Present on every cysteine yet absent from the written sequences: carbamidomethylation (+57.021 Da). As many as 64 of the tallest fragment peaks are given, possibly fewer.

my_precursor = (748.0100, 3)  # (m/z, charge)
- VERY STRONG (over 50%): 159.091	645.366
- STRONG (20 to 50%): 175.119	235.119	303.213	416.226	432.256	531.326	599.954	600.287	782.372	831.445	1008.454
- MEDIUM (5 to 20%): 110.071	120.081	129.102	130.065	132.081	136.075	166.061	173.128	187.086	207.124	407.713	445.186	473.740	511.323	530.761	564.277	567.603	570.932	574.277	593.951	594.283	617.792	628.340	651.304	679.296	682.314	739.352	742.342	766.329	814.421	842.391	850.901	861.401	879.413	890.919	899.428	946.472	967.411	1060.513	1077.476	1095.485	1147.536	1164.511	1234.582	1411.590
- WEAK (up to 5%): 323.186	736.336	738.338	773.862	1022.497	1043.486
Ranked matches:
* (-17.03)-QFWPHSIESSNDWNVEKR (prob. 90%)
Precursor error: -7.0 ppm | Protein match: Exostosin-2 (EXT2, Q93063) | Protein positions: 44-61 | Taxon: Homo sapiens | Neutral mass: 2241.008 Da | Order not shown by the fragments: Q1-W3
Fragment assignments: y1 = 175.12; y2 = 303.21; y3 = 432.26; y4 = 531.33; y5 = 645.37; y5^2+ = 323.19; y6 = 831.45; y6^2+ = 416.23; y7 = 946.47; y7^2+ = 473.74; y8 = 1060.51; y8^2+ = 530.76; y9 = 1147.54; y9^2+ = 574.28; y10 = 1234.58; y10^2+ = 617.79; y11^2+ = 682.31; y13^2+ = 782.37; y14^2+ = 850.90; y15^2+ = 899.43; y15^3+ = 599.95; b3 = 445.19; b5 = 679.30; b6 = 766.33; b7 = 879.41; b8 = 1008.45; b9 = 1095.49; b12 = 1411.59; y5-NH3 = 628.34; y6-NH3 = 814.42; y6-NH3^2+ = 407.71; y8-NH3 = 1043.49; y13-NH3^2+ = 773.86; y14-NH3^2+ = 842.39; y15-NH3^2+ = 890.92; b7-H2O = 861.40; b9-H2O = 1077.48; b10-H2O = 1164.51; a5 = 651.30; a6 = 738.34; prec-NH3^3+ = 742.34; internal PH-CO = 207.12; internal PH = 235.12; internal PHSIE = 564.28; imm. H = 110.07; imm. F = 120.08; imm. W = 159.09; y15^3+ isotope = 600.29

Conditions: This one is from Homo sapiens. The spectra were recorded with HCD fragmentation.